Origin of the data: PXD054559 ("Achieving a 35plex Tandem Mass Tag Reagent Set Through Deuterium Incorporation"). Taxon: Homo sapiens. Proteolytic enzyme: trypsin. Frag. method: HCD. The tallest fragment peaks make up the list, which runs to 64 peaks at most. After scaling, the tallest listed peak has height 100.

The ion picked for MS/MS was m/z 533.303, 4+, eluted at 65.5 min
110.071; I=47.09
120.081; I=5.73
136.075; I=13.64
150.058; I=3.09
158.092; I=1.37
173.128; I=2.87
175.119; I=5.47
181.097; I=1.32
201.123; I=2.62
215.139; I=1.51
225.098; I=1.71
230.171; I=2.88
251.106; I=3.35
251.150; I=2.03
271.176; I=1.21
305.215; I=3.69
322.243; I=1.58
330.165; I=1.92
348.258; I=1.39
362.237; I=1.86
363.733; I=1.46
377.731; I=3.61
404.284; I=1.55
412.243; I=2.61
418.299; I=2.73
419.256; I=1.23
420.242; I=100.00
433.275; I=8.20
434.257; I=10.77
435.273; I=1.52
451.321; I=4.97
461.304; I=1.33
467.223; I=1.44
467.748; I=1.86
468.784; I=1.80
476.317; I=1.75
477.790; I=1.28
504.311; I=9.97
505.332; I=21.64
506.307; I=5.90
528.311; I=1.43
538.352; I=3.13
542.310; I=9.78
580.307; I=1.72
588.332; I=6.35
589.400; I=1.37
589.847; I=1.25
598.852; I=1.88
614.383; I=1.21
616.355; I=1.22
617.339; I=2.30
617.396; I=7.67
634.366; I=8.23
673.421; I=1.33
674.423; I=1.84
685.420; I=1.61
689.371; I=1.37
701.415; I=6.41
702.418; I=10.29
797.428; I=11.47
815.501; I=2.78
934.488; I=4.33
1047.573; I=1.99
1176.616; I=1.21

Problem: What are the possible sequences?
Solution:
1. (tmtpro)-QALHSLELHYQAFLR, probability 90%

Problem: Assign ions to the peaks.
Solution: H immonium 110.071, F immonium 120.081, Y immonium 136.075, y1-NH3 158.092, internal SL-CO 173.128, y1 175.119, internal SL 201.123, internal HS 225.098, internal LH 251.150, y2-NH3 271.176, cleaved tag 305.215, internal SLE 330.165, b4(2+) 377.731, b5-H2O(2+) 412.243, b1 433.275, y3 435.273, internal HSLE 467.223, y7(2+) 467.748, b6-H2O(2+) 468.784, a2 476.317, b6(2+) 477.790, b2 504.311, y4 506.307, b7(2+) 542.310, a3 589.400, b8-H2O(2+) 589.847, b8(2+) 598.852, y5-NH3 617.339, b3 617.396, y5 634.366, y6 797.428, y7 934.488, y8 1047.573, y9 1176.616

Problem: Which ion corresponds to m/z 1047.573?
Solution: For m/z 1047.573, the assignment is y8: the last 8 residues (LHYQAFLR), charge 1+.